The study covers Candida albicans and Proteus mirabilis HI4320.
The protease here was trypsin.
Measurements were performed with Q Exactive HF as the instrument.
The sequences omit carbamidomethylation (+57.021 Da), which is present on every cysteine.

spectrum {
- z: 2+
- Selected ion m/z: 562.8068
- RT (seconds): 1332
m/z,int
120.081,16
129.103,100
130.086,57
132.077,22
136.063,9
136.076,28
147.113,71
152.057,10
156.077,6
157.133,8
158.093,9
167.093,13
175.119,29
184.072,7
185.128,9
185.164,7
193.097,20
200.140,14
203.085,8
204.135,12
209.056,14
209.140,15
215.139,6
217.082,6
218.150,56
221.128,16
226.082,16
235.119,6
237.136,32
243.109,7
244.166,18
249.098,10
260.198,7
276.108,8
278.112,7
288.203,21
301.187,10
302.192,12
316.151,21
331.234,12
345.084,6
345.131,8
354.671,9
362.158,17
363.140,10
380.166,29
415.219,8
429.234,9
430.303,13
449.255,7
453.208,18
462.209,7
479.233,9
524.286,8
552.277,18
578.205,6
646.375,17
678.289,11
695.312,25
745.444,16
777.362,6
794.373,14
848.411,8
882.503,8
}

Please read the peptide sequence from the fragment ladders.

For the precursor at m/z 562.8068 in charge state 2+, the neutral mass is 1123.599 Da.

y series, C-terminal end first, starting from the mass of water plus a proton (19.018):
y1 147.113: +128.095 = K
y2 218.150: +71.037 = A
y3 331.234: +113.084 = L/I
y4 430.303: +99.069 = V
y6 646.375: +216.072 = a gap, perhaps D + T, or E + S
y7 745.444: +99.069 = V
y8 882.503: +137.059 = H
Spacing between the final y ion and MH+: 242.10 = a gap, perhaps N + Q

Beginning at a proton (1.007), read the b ions from the N-terminus:
b2 243.109: +242.102 = a gap, perhaps N + Q
b3 380.166: +137.057 = H
b4 479.233: +99.067 = V
b6 695.312: +216.079 = a gap, perhaps D + T, or E + S
b7 794.373: +99.061 = V
Beyond the last b ion, up to the whole peptide (MH+, less water): 312.22 = a stretch that the mass alone does not identify

Combined: {242.102}HV{216.079}VLAK. These steps give only the mass of each gap. Each L may be isoleucine.

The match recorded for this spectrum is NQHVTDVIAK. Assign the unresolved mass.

242.102 Da is NQ, whose residues add up to 242.102.
216.079 Da is TD, whose residues add up to 216.075.
The peptide's calculated mass is 1123.599 Da.

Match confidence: 99%
Assigned peaks:
m/z 129.103: y1-H2O
m/z 130.086: y1-NH3
m/z 147.113: y1
m/z 200.140: y2-H2O
m/z 218.150: y2
m/z 226.082: b2-NH3
m/z 243.109: b2
m/z 316.151: int VTD
m/z 331.234: y3
m/z 362.158: b3-H2O
m/z 363.140: b3-NH3
m/z 380.166: b3
m/z 415.219: int VTDV
m/z 429.234: int TDVI
m/z 430.303: y4
m/z 453.208: int HVTD
m/z 462.209: b4-NH3
m/z 479.233: b4
m/z 646.375: y6
m/z 678.289: b6-NH3
m/z 695.312: b6
m/z 745.444: y7
m/z 777.362: b7-NH3
m/z 794.373: b7
m/z 882.503: y8